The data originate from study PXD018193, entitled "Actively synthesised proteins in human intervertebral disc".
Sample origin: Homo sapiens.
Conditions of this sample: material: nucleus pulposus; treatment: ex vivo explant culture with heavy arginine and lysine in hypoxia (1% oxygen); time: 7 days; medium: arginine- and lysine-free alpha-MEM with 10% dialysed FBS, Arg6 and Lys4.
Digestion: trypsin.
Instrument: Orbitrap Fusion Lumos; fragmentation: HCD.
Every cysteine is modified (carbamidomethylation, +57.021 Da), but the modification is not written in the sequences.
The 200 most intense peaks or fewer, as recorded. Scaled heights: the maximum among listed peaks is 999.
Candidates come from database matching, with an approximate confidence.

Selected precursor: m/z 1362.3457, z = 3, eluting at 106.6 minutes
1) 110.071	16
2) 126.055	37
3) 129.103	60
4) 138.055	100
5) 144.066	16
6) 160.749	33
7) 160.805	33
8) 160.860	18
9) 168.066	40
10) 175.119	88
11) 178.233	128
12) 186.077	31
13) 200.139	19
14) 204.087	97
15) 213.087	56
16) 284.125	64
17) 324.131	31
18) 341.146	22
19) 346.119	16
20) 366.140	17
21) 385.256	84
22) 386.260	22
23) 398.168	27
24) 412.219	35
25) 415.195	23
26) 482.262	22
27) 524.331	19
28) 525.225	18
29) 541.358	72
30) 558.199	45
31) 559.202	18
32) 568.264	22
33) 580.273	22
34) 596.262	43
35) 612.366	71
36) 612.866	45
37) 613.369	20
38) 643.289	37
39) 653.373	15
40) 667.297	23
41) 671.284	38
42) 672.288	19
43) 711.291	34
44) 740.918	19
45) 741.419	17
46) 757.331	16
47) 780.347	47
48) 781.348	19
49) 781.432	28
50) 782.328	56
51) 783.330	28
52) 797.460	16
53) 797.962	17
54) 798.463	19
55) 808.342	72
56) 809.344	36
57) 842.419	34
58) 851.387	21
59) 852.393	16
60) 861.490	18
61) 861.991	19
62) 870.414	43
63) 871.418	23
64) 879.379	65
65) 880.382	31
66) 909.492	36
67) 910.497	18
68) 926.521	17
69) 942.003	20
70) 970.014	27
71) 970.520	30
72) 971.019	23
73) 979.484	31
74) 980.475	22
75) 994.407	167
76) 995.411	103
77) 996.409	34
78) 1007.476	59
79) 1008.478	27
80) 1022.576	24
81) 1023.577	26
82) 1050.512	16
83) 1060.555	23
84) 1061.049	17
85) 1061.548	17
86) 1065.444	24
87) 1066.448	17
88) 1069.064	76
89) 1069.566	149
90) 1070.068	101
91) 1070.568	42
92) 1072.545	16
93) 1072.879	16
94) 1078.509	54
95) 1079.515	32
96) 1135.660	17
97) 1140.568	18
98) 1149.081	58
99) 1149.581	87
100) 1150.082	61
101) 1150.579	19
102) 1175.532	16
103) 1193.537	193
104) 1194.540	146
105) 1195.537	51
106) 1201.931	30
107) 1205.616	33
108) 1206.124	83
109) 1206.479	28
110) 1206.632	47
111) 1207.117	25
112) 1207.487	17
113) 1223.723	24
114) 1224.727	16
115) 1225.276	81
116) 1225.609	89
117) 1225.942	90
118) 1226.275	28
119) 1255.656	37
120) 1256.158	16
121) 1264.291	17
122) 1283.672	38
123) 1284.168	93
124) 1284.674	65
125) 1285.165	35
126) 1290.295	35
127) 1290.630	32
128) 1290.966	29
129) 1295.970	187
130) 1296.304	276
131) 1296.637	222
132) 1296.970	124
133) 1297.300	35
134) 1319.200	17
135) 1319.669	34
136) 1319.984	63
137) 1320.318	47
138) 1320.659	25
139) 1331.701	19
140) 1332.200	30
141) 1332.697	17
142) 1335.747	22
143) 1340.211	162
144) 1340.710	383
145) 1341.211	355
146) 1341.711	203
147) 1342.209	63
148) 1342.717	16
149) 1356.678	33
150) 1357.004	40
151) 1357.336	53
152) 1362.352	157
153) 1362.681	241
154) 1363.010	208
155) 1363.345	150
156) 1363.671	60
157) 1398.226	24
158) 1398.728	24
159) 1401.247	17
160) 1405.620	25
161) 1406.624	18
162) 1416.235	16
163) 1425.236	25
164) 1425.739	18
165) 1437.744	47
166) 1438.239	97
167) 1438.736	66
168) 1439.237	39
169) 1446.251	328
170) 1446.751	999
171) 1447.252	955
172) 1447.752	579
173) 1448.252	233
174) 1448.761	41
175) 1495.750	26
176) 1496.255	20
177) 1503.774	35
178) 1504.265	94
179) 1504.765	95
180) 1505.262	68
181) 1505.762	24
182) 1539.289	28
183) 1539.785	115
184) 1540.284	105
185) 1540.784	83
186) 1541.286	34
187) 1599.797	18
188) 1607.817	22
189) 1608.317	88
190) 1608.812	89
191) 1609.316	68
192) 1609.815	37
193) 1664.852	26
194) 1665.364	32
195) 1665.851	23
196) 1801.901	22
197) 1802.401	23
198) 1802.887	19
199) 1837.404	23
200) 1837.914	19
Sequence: KAPDAGGCLHADPDLGVLCPTGCQLQEALLQQERPIR via the M+1 peak
Confidence: 35%
Could also be: KAPDAGGCLHADPDLGVLCPTGCQ[+0.9840]LQEALLQQERPIR 10%
Deamidation and a 13C precursor both add about 1 Da.
Precursor neutral mass: 4084.015 Da (M+1 peak)
Peak annotations (best match):
y25 2+ M+1	1446.751
y25 2+ M+2	1447.252
y25 2+ M+3	1447.752
y23 2+ M+1	1340.710
y23 2+ M+2	1341.211
y25 2+	1446.251
y23 2+ M+3	1341.711
b12	1193.537
y23 2+	1340.211
y18 2+ M+1	1069.566
b12 M+1	1194.540
y27 2+ M+1	1539.785
y27 2+ M+2	1540.284
y18 2+ M+2	1070.068
y25-NH3 2+ M+1	1438.239
y26 2+ M+2	1504.765
y26 2+ M+1	1504.265
y22 2+ M+1	1284.168
y28 2+ M+2	1608.812
y1	175.119
y28 2+ M+1	1608.317
y19 2+ M+1	1149.581
y3	385.256
y27 2+ M+3	1540.784
y20 2+ M+1	1206.124
y18 2+	1069.064
y4	541.358
y10 2+	612.366
y28 2+ M+3	1609.316
y26 2+ M+3	1505.262
y25-NH3 2+ M+2	1438.736
y22 2+ M+2	1284.674
internal APD	284.125
y19 2+ M+2	1150.082
b10	1007.476
y19 2+	1149.081
b11	1078.509
b12 M+2	1195.537
y25-NH3 2+	1437.744
y20 2+ M+2	1206.632
internal PDAGGC	558.199
y10 2+ M+1	612.866
b9	870.414
y18 2+ M+3	1070.568
y25-NH3 2+ M+3	1439.237
y22 2+	1283.672
y7-NH3	909.492
b4	412.219
y22 2+ M+3	1285.165
y26 2+	1503.774
a9	842.419
y20 2+	1205.616
b11 M+1	1079.515
a10	979.484
internal HAD	324.131
y16 2+ M+1	970.520
y23-NH3 2+ M+1	1332.200
y6-NH3	781.432
y27 2+	1539.289
b10 M+1	1008.478
y16 2+	970.014
internal PDAGG	398.168
y8-NH3 M+1	1023.577
b14	1405.620
y10	1223.723
y8-NH3	1022.576
y18-NH3 2+	1060.555
b9 M+1	871.418
y16 2+ M+2	971.019
b7-NH3	580.273
internal PDLGV	482.262
internal PDAG	341.146
y28 2+	1607.817
y3 M+1	386.260
y11-NH3	1335.747
y10 2+ M+2	613.369
b2	200.139
y4-NH3	524.331
y12 2+	740.918
y14 2+ M+1	861.991
y19 2+ M+3	1150.579
y23-NH3 2+	1331.701
y6	798.463
y14 2+	861.490
b14 M+1	1406.624
y7-NH3 M+1	910.497
y19-NH3 2+	1140.568
internal PDAGGC M+1	559.202
y7	926.521
y18-NH3 2+ M+2	1061.548
y18-NH3 2+ M+1	1061.049
y9-NH3	1135.660
y13 2+ M+1	797.962
y12 2+ M+1	741.419
y23-NH3 2+ M+2	1332.697
b8	757.331
a11	1050.512
internal GCQ	346.119
immonium H	110.071
b12-H2O	1175.532
y13 2+	797.460
y10 M+1	1224.727
y5-NH3	653.373